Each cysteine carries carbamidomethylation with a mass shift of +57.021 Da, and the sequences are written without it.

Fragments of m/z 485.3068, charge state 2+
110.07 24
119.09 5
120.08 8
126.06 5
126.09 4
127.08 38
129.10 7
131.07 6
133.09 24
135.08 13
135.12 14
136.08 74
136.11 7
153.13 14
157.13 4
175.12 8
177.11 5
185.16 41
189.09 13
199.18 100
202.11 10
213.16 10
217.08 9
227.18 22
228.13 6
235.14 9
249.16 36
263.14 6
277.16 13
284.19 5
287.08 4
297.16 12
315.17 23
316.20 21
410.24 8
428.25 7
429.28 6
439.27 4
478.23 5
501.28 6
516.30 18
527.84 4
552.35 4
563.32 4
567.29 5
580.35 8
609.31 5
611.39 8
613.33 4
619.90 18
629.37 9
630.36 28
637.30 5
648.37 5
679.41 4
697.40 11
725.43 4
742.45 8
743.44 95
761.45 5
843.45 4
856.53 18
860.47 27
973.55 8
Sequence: LIINSLYK[Label:13C(6)] [99%]
Chemical formula: C40[13C]6H78N10O12; Theoretical neutral mass: 968.6002 Da; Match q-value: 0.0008; From protein: Endoplasmin (Hsp90b1, P08113); Location: 88-95; Protein's organism: Mus musculus; Precursor neutral mass: 968.599 Da; Stretches of unproven order: N4-S5
Peak annotations:
110.07 24 none
119.09 5 none
120.08 8 none
126.06 5 none
126.09 4 none
127.08 38 none
129.10 7 none
131.07 6 none
133.09 24 none
135.08 13 none
135.12 14 y(1)-H2O+
136.08 74 imm Y
136.11 7 y(1)-NH3+
153.13 14 y(1)+
157.13 4 none
175.12 8 none
177.11 5 none
185.16 41 none
189.09 13 none
199.18 100 a(2)+
202.11 10 none
213.16 10 none
217.08 9 none
227.18 22 b(2)+
228.13 6 int IN
235.14 9 none
249.16 36 int LY-CO
263.14 6 none
277.16 13 int LY
284.19 5 none
287.08 4 none
297.16 12 int INS-H2O
315.17 23 int INS
316.20 21 y(2)+
410.24 8 none
428.25 7 int IINS
429.28 6 y(3)+
439.27 4 none
478.23 5 int NSLY
501.28 6 none
516.30 18 none
527.84 4 none
552.35 4 none
563.32 4 none
567.29 5 none
580.35 8 none
609.31 5 none
611.39 8 none
613.33 4 y(5)-NH3+
619.90 18 none
629.37 9 none
630.36 28 y(5)+
637.30 5 none
648.37 5 none
679.41 4 none
697.40 11 none
725.43 4 y(6)-H2O+
742.45 8 none
743.44 95 y(6)+
761.45 5 none
843.45 4 none
856.53 18 y(7)+
860.47 27 none
973.55 8 none

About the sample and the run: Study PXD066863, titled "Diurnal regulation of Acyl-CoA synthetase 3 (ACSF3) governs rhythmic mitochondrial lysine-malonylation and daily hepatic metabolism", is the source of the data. Source organism: Mus musculus. The sample: material: liver; genotype: Acsf3 knockdown (sh-Acsf3); time: 21 hour; extract: anti-malonyl-lysine antibody enrichment; spike-in: heavy SILAC liver reference mix. The peptides come from proteins digested with trypsin. These are HCD spectra acquired on Orbitrap Exploris 480.